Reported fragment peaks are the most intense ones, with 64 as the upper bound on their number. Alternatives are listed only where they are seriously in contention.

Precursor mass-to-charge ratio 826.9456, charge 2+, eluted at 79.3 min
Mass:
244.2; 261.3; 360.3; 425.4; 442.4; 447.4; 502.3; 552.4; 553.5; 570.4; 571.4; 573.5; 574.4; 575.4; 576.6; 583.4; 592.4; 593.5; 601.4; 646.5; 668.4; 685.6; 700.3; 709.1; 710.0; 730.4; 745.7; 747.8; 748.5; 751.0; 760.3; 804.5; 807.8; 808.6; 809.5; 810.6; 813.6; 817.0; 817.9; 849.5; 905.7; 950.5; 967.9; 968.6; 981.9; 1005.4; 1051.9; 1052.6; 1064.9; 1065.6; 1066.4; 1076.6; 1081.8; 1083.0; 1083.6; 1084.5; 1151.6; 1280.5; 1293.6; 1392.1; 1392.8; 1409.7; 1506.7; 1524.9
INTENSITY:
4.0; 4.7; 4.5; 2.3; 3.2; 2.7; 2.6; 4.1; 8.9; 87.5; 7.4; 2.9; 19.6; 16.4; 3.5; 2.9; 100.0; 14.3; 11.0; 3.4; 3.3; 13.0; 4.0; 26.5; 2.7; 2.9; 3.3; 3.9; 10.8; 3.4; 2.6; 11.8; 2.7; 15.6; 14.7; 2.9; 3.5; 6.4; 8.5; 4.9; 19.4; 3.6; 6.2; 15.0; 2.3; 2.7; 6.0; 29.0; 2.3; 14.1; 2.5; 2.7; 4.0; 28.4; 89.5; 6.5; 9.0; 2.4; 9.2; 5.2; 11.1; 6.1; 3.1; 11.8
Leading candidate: MGRPQGHHLHELIK - 35%; else another sequence or form - 65%
Observed mass: 1651.877 Da
Ion assignments:
425.4	b4-NH3
442.4	b4
502.3	y4
552.4	b5-H2O
553.5	b5-NH3
570.4	b5
571.4	b5 isotope
817.9	parent-H2O 2+
1065.6	y9-H2O
1066.4	y9-H2O isotope
1083.6	y9
1084.5	y9 isotope
1151.6	b10
1280.5	b11
1506.7	b13

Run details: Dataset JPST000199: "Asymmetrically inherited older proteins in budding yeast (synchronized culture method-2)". The sample analysed here came from Saccharomyces cerevisiae. Experimental condition: run type: fraction series; material: daughter cells; time: one synchronized cell cycle from virgin G1 cells; fraction: 3. The digesting enzyme was trypsin. The data come from LTQ Orbitrap. Fragment masses are of low resolution, good to about 0.5 m/z.